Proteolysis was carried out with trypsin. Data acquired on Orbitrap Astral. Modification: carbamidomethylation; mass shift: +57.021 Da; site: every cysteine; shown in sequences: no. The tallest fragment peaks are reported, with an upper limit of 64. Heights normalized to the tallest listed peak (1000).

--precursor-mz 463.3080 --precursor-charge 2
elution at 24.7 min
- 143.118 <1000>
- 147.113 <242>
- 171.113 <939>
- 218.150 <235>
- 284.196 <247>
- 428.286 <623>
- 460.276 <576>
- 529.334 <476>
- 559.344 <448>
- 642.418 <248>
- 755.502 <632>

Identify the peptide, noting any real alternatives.
VALLTPIAK
How sure: firm

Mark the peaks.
[(143.118, "a2"), (147.113, "y1"), (171.113, "b2"), (218.150, "y2"), (284.196, "b3"), (428.286, "y4"), (529.334, "y5"), (642.418, "y6"), (755.502, "y7")]

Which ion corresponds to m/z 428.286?
m/z 428.286 is y4: the last 4 residues (PIAK), charge 1+.

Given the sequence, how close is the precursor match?
Compared with the calculated m/z (463.3077), the error amounts to +0.7 ppm.

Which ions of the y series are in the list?
y1, y2, y4, y5, y6 and y7.

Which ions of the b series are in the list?
b2 and b3.